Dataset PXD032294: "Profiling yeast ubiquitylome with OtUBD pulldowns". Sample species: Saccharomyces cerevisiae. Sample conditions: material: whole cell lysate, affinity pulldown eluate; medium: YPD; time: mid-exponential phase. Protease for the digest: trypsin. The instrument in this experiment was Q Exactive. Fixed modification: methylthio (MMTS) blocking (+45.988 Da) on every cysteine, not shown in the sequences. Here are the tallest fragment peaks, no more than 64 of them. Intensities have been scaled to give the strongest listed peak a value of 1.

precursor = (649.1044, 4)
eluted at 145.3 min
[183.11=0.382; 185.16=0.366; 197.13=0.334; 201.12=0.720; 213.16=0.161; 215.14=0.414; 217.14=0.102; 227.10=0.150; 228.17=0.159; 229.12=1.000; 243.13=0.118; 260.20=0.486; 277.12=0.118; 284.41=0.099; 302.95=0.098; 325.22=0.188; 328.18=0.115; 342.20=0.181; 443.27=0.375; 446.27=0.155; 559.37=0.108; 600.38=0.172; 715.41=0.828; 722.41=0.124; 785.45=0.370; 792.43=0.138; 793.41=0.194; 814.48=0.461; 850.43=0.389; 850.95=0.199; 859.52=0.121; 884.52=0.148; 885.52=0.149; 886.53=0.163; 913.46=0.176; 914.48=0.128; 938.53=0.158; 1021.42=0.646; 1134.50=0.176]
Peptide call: IDLVEPVKPFIEQM[Oxidation]HVELAELK (confidence 90%)
PTMs: oxidation on M14; Formula: C119H193N27O35S; Monoisotopic mass: 2592.3873 Da; Error: +0.5 ppm; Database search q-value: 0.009; From protein: Alpha N-terminal protein methyltransferase 1 (TAE1, P38340); Precursor neutral mass: 2592.388 Da; Order taken from the database: I1-D2, V4-V7, P9-M14, H15-E20, L21-K22
Fragment ions: a2 at 201.12; b2 at 229.12; y2 at 260.20; int PVK at 325.22; int DLV at 328.18; b3 at 342.20; y13-NH3++ at 793.41; y14++ at 850.43; y15++ at 914.48; y8 at 938.53